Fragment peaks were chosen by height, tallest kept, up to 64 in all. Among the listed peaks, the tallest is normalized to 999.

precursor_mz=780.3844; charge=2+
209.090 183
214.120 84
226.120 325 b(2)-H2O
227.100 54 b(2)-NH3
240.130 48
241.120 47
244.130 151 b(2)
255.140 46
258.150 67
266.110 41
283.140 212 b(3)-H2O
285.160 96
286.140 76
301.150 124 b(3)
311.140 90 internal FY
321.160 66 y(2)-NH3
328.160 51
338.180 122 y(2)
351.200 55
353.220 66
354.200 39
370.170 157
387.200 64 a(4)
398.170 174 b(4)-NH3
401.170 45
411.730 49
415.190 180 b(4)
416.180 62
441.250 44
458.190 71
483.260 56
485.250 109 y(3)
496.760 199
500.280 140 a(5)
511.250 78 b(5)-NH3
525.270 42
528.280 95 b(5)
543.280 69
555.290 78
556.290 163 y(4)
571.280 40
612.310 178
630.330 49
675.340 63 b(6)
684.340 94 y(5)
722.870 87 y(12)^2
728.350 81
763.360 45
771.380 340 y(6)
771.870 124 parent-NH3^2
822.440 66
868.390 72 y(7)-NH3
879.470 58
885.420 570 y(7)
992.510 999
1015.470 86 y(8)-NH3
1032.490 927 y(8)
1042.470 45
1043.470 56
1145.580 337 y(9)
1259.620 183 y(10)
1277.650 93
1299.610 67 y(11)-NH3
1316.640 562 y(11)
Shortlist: {"DKGNLFNSQAFYR": "very high"}
Modified residues: none; Formula: C70H102N20O21; Calculated mass: 1558.7528 Da; Mass error: +0.9 ppm; Explained intensity: 62%; Neutral mass: 1558.754 Da; Peptide ends: one end was not made by the enzyme; Stretches of unproven order: Y12-R13

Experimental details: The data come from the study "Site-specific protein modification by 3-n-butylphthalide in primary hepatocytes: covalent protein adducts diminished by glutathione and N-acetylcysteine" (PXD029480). The sample under study is from Rattus norvegicus. The proteins underwent trypsin digestion. The measurements were made on Q Exactive HF-X.